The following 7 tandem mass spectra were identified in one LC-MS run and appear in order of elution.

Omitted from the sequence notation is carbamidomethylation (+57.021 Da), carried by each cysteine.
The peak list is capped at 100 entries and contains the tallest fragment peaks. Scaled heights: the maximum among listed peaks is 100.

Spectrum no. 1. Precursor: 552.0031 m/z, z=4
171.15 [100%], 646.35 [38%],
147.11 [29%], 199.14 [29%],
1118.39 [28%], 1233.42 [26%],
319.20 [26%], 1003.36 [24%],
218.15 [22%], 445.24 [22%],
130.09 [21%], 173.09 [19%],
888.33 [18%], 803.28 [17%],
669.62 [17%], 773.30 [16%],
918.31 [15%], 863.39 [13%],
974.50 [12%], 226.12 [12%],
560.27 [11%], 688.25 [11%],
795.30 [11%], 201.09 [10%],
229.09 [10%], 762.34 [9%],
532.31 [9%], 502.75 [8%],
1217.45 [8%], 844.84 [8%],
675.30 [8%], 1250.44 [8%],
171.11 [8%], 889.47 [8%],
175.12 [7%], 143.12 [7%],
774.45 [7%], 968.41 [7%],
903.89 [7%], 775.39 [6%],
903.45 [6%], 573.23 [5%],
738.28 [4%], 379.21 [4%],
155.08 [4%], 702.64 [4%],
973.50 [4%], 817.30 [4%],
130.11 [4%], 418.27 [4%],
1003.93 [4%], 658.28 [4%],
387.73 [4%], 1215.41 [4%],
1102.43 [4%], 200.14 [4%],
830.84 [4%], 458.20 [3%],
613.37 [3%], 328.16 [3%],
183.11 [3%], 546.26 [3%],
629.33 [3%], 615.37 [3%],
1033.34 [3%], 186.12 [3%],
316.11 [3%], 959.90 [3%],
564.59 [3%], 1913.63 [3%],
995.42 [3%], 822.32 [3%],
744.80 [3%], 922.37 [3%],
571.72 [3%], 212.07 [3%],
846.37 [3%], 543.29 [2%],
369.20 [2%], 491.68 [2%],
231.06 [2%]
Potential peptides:
1. VVAEDARDDDDDDKNNVTAK, probability 99%
Fragment matches:
| m/z | ion |
|---|---|
| 130.09 | y1-17 |
| 143.12 | VA-28 internal |
| 147.11 | y1 |
| 155.08 | TA-18 internal |
| 171.11 | VA internal |
| 171.15 | a2 |
| 173.09 | TA internal |
| 199.14 | b2 |
| 200.14 | y2-18 |
| 201.09 | AE internal |
| 218.15 | y2 |
| 229.09 | NN internal |
| 231.06 | DD internal |
| 316.11 | AED internal |
| 319.20 | y3 |
| 328.16 | NNV internal |
| 379.21 | y7-17^2+ |
| 387.73 | y7^2+ |
| 418.27 | y4 |
| 445.24 | y8^2+ |
| 458.20 | DARD internal |
| 502.75 | y9^2+ |
| 532.31 | y5 |
| 560.27 | y10^2+ |
| 564.59 | y15^3+ |
| 629.33 | y6-17 |
| 646.35 | y6 |
| 669.62 | y18^3+ |
| 702.64 | y19^3+ |
| 774.45 | y7 |
| 889.47 | y8 |
| 903.89 | y16^2+ |
| 959.90 | y17-17^2+ |
| 968.41 | y17^2+ |
| 995.42 | y18-17^2+ |
| 1003.93 | y18^2+ |

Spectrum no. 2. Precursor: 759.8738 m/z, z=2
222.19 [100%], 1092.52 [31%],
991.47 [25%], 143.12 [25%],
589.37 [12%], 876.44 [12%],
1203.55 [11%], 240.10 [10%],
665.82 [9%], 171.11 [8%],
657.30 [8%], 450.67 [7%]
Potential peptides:
1. GLQQTDDGDSNKLK, probability 90%
Fragment matches:
| m/z | ion |
|---|---|
| 143.12 | a2 |
| 171.11 | b2 |
| 589.37 | y5 |
| 665.82 | y12-18^2+ |
| 876.44 | y8 |
| 991.47 | y9 |
| 1092.52 | y10 |
| 1203.55 | y11-17 |

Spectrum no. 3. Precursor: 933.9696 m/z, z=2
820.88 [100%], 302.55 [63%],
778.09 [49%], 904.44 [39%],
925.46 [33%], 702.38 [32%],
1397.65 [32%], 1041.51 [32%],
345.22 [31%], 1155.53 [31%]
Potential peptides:
1. LIKDQNNHSDVEEGIR, probability 90%
Fragment matches:
| m/z | ion |
|---|---|
| 345.22 | y3 |
| 702.38 | y6 |
| 820.88 | y14^2+ |
| 904.44 | y8 |
| 925.46 | precursor-17^2+ |
| 1041.51 | y9 |
| 1155.53 | y10 |
| 1397.65 | y12 |

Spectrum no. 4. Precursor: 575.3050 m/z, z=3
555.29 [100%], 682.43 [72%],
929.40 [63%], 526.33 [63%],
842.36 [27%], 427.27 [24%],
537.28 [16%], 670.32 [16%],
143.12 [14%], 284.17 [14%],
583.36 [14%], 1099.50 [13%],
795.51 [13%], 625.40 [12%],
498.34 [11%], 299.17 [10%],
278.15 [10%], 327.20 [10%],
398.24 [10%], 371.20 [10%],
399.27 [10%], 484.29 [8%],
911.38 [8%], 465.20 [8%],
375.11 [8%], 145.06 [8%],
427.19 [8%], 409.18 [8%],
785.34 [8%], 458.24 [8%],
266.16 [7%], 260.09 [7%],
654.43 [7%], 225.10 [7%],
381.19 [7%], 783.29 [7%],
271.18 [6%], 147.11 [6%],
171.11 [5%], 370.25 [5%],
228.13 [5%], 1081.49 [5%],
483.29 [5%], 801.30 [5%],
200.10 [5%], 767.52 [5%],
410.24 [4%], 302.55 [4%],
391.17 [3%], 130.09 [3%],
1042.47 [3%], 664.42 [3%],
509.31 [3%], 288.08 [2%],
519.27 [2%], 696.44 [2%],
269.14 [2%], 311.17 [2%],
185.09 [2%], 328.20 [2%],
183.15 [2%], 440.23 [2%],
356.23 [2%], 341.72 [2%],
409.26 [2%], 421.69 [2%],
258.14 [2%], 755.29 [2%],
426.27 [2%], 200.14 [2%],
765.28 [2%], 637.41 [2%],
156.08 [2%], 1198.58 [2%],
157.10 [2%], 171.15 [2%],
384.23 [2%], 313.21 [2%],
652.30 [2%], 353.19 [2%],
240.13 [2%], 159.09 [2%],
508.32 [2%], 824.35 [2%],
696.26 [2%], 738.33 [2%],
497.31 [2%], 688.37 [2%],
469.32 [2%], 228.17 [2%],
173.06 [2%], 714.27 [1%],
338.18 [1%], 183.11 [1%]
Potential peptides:
1. KAGAVVVGISGDDPSSHK, probability 99%
Fragment matches:
| m/z | ion |
|---|---|
| 130.09 | y1-17 |
| 143.12 | AV-28 internal |
| 145.06 | SG internal |
| 147.11 | y1 |
| 157.10 | VG internal |
| 171.11 | AV internal |
| 173.06 | GD internal |
| 183.11 | b2-17 |
| 185.09 | PS internal |
| 200.10 | AGA internal |
| 200.14 | b2 |
| 225.10 | SH internal |
| 228.13 | GAV internal |
| 240.13 | b3-17 |
| 258.14 | GIS internal |
| 260.09 | SGD internal |
| 266.16 | y2-18 |
| 269.14 | y5-18^2+ |
| 278.15 | y5^2+ |
| 284.17 | y2 |
| 288.08 | GDD internal |
| 299.17 | AGAV internal |
| 311.17 | b4-17 |
| 313.21 | b7^2+ |
| 327.20 | GAVV internal |
| 328.20 | b4 |
| 341.72 | b8^2+ |
| 353.19 | y3-18 |
| 371.20 | y3 |
| 375.11 | SGDD internal |
| 399.27 | a5 |
| 409.18 | PSSH internal |
| 409.26 | b5-18 |
| 410.24 | b5-17 |
| 421.69 | y8^2+ |
| 427.27 | b5 |
| 440.23 | y4-18 |
| 458.24 | y4 |
| 465.20 | y9^2+ |
| 498.34 | a6 |
| 508.32 | b6-18 |
| 509.31 | b6-17 |
| 526.33 | b6 |
| 537.28 | y5-18 |
| 555.29 | y5 |
| 625.40 | b7 |
| 652.30 | y6-18 |
| 654.43 | a8 |
| 664.42 | b8-18 |
| 670.32 | y6 |
| 682.43 | b8 |
| 767.52 | a9 |
| 785.34 | y7 |
| 795.51 | b9 |
| 824.35 | y8-18 |
| 842.36 | y8 |
| 911.38 | y9-18 |
| 929.40 | y9 |
| 1042.47 | y10 |
| 1081.49 | y11-18 |
| 1099.50 | y11 |
| 1198.58 | y12 |

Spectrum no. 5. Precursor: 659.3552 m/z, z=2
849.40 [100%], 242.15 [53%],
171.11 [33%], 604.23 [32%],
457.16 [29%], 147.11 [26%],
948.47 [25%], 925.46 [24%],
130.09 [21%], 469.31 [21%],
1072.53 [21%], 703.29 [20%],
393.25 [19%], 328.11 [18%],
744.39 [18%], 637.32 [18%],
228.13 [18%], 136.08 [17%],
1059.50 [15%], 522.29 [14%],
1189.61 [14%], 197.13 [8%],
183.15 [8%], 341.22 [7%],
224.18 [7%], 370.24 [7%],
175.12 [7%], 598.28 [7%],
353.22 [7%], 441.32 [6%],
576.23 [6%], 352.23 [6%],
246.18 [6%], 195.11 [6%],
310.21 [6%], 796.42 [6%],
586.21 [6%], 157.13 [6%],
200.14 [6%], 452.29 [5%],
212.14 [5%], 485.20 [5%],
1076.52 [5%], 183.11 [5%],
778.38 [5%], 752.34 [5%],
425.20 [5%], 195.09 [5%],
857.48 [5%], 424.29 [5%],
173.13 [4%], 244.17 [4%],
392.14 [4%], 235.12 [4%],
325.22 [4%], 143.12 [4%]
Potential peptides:
1. KLQVPDDEFVK, probability 99%
Fragment matches:
| m/z | ion |
|---|---|
| 130.09 | y1-17 |
| 147.11 | y1 |
| 197.13 | VP internal |
| 200.14 | QV-28 internal |
| 224.18 | b2-18 |
| 228.13 | QV internal |
| 242.15 | LQ internal |
| 246.18 | y2 |
| 328.11 | PDD internal |
| 341.22 | LQV internal |
| 352.23 | b3-18 |
| 353.22 | b3-17 |
| 370.24 | b3 |
| 392.14 | DEF internal |
| 393.25 | y3 |
| 425.20 | y7^2+ |
| 441.32 | a4 |
| 452.29 | b4-17 |
| 457.16 | PDDE internal |
| 469.31 | b4 |
| 522.29 | y4 |
| 604.23 | PDDEF internal |
| 637.32 | y5 |
| 703.29 | PDDEFV internal |
| 752.34 | y6 |
| 796.42 | b7 |
| 849.40 | y7 |
| 925.46 | b8 |
| 948.47 | y8 |
| 1059.50 | y9-17 |
| 1072.53 | b9 |
| 1076.52 | y9 |
| 1189.61 | y10 |

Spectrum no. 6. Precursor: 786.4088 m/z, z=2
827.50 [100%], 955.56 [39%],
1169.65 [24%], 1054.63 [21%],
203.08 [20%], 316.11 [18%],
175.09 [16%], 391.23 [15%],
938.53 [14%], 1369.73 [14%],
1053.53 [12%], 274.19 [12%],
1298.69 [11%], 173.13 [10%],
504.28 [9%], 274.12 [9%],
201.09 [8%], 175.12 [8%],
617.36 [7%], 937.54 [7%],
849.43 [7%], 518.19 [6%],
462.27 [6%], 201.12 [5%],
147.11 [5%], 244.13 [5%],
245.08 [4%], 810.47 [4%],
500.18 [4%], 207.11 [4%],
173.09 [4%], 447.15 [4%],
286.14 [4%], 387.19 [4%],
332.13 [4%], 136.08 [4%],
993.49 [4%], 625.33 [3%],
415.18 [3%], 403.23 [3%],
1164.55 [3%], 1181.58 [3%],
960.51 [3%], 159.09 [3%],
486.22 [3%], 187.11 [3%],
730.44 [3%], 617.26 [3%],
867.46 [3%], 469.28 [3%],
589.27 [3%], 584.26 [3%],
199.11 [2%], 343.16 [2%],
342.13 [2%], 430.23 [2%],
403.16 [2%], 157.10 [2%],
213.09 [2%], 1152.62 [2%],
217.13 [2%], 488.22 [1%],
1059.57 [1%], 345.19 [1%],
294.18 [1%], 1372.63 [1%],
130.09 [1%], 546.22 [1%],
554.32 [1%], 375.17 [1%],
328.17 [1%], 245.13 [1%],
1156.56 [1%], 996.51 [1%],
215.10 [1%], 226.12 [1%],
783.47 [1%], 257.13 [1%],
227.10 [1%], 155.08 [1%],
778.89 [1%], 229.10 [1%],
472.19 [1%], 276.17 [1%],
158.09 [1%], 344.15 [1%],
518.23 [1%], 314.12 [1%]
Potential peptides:
1. AMAEDVQPLLTEVR, probability 99%
Fragment matches:
| m/z | ion |
|---|---|
| 158.09 | y1-17 |
| 173.09 | AE-28 internal |
| 175.09 | a2 |
| 175.12 | y1 |
| 187.11 | DV-28 internal |
| 201.09 | AE internal |
| 203.08 | b2 |
| 215.10 | DV internal |
| 226.12 | QP internal |
| 245.08 | ED internal |
| 274.12 | b3 |
| 274.19 | y2 |
| 314.12 | MAE-18 internal |
| 316.11 | AED internal |
| 332.13 | MAE internal |
| 343.16 | DVQ internal |
| 344.15 | EDV internal |
| 375.17 | a4 |
| 403.16 | b4 |
| 403.23 | y3 |
| 415.18 | AEDV internal |
| 447.15 | MAED internal |
| 469.28 | y8-18^2+ |
| 500.18 | b5-18 |
| 504.28 | y4 |
| 518.19 | b5 |
| 554.32 | PLLTE internal |
| 589.27 | a6 |
| 617.26 | b6 |
| 617.36 | y5 |
| 730.44 | y6 |
| 810.47 | y7-17 |
| 827.50 | y7 |
| 937.54 | y8-18 |
| 938.53 | y8-17 |
| 955.56 | y8 |
| 1054.63 | y9 |
| 1152.62 | y10-17 |
| 1169.65 | y10 |
| 1298.69 | y11 |
| 1369.73 | y12 |
Likely also present: VGSFQGEEIYAPFK [z=2] - y1 147.11, b2 157.10, b3 244.13, y2 294.18, y3 391.23, y4 462.27, y5 625.33, y7 867.46, y8 996.51, y9 1053.53, y10 1181.58

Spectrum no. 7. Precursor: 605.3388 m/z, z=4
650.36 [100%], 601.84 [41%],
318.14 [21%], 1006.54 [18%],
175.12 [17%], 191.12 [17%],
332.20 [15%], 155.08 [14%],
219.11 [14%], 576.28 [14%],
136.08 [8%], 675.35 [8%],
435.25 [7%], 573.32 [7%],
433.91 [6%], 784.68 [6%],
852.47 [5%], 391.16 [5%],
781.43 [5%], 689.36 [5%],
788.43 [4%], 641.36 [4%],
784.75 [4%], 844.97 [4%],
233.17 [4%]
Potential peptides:
1. AFLVGKDFGAIPGYLAAAVRPER, probability 90%
Fragment matches:
| m/z | ion |
|---|---|
| 136.08 | immonium Y |
| 155.08 | PG internal |
| 175.12 | y1 |
| 191.12 | a2 |
| 219.11 | b2 |
| 318.14 | PGY internal |
| 332.20 | b3 |
| 391.16 | DFGA internal |
| 433.91 | y12^3+ |
| 435.25 | y8^2+ |
| 573.32 | y10^2+ |
| 601.84 | y11^2+ |
| 641.36 | y12-18^2+ |
| 650.36 | y12^2+ |
| 781.43 | y7-17 |
| 852.47 | y8-17 |
| 1006.54 | b10 |

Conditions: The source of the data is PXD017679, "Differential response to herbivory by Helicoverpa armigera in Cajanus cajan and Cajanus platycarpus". Sample from Cajanus cajan. Leaf proteomes of pod borer susceptible Cajanus cajan and resistant wild relative Cajanus platycarpus are compared after Helicoverpa armigera herbivory. The design likely includes control and herbivore-fed leaves at time points such as 96 h. Sample details: material: leaf. Cleaved with trypsin. Spectra from Q Exactive HF.